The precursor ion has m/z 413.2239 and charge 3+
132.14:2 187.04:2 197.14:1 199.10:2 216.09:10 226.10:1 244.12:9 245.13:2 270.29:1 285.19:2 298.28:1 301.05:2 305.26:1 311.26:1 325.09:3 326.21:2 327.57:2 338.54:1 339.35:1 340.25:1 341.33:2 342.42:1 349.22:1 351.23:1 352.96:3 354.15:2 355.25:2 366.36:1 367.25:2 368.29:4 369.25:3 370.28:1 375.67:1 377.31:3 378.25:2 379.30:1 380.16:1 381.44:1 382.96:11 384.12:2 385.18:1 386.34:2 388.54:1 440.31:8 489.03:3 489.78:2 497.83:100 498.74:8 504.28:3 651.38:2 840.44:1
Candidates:
- GWDDLFNK(+8)VK(+8), 0.99
Calculated mass: 1236.6474 Da
Precursor mass error: +2.0 ppm
From protein: Cytoplasmic dynein 1 heavy chain 1 (DYNC1H1, Q14204)
Residues: 1489-1498
Taxon: Homo sapiens
Measured neutral mass: 1236.650 Da
Order not fixed by the main ion series: G1-W2, N7-K10
Peak identities:
132.14 2 ?
187.04 2 ?
197.14 1 ?
199.10 2 ?
216.09 10 a2
226.10 1 ?
244.12 9 b2
245.13 2 ?
270.29 1 ?
285.19 2 ?
298.28 1 ?
301.05 2 ?
305.26 1 ?
311.26 1 ?
325.09 3 ?
326.21 2 ?
327.57 2 ?
338.54 1 ?
339.35 1 ?
340.25 1 ?
341.33 2 ?
342.42 1 ?
349.22 1 ?
351.23 1 ?
352.96 3 ?
354.15 2 ?
355.25 2 ?
366.36 1 ?
367.25 2 ?
368.29 4 ?
369.25 3 ?
370.28 1 ?
375.67 1 ?
377.31 3 ?
378.25 2 ?
379.30 1 ?
380.16 1 ?
381.44 1 ?
382.96 11 y6^2+
384.12 2 ?
385.18 1 ?
386.34 2 ?
388.54 1 ?
440.31 8 y7^2+
489.03 3 ?
489.78 2 ?
497.83 100 y8^2+
498.74 8 ?
504.28 3 y4
651.38 2 y5
840.44 1 ?

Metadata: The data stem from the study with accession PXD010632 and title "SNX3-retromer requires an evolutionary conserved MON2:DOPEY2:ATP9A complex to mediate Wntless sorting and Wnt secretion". Organism: Homo sapiens. Sample conditions: strain: RPE-1; material: cell lysate; extract: GFP nanotrap immunoprecipitation; silac channels: GFP (light), GFP-SNX3 (medium), GFP-SNX12 (heavy). Cleaved with trypsin. Fragmentation by CID; spectra measured on LTQ Orbitrap Velos. Fragment masses are of low resolution, good to about 0.5 m/z.